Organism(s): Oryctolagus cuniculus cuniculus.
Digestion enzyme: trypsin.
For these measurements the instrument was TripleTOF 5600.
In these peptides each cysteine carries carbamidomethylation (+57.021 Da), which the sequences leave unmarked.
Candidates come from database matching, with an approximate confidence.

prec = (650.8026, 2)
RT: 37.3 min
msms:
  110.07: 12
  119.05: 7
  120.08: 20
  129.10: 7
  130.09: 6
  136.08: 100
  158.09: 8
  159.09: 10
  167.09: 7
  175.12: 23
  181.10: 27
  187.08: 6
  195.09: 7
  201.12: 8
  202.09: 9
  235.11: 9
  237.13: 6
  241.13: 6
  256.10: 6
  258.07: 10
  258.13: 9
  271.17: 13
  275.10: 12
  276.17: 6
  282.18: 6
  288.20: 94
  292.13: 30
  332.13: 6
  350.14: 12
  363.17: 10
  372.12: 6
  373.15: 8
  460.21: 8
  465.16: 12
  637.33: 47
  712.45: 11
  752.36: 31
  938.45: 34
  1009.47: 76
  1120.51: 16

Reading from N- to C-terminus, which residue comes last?
Arginine [R].

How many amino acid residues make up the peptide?
Length: 10 residues.

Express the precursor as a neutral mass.
It comes to 1299.591 Da, via (m/z − 1.00728) × 2.

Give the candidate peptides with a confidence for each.
* YQAWDSFDIR	0.99

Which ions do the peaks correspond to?
120.08 [imm F]; 136.08 [imm Y]; 158.09 [y1-NH3]; 159.09 [imm W]; 175.12 [y1]; 258.13 [int. AW]; 271.17 [y2-NH3]; 275.10 [b2-NH3]; 288.20 [y2]; 292.13 [b2]; 332.13 [int. DSF-H2O]; 350.14 [int. DSF]; 363.17 [b3]; 373.15 [int. AWD]; 465.16 [int. DSFD]; 637.33 [y5]; 752.36 [y6]; 938.45 [y7]; 1009.47 [y8]; 1120.51 [y9-NH3]

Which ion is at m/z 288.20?
At m/z 288.20 the ion is y2, which denotes the last 2 residues (IR), charge 1+.

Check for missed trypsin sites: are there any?
Zero.